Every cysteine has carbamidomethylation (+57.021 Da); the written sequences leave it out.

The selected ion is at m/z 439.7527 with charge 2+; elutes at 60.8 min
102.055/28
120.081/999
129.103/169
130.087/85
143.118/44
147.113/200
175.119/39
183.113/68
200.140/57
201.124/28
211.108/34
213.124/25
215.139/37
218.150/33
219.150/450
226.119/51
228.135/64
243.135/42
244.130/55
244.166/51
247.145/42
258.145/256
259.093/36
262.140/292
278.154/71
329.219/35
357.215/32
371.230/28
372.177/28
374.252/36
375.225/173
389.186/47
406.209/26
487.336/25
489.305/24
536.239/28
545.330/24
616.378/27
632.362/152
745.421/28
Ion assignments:
y1 +K	147.113
y2 +D	262.140
y3 +I	375.225
y5 +GI	545.330
y6 +S	632.362
b2 +FV	247.145
y1-H2O	129.103
y1-NH3	130.087
y2-H2O	244.130
y3-H2O	357.215
a2	219.150
int(SGI)	258.145
int(SGII)	371.230
immonium F	120.081
Match: FVSGIIDK
Confidence: very high
Modified residues: none
Molecular formula: C41H67N9O12
Share of listed intensity explained: 75%

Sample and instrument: Species of origin: Fusobacterium nucleatum subsp. nucleatum ATCC 23726. The sample: strain: ATCC 23726; material: cells; genome: NZ_CP028109.1. The proteins had been digested by trypsin. Peptides were fragmented with HCD and the spectra were recorded on Orbitrap Fusion.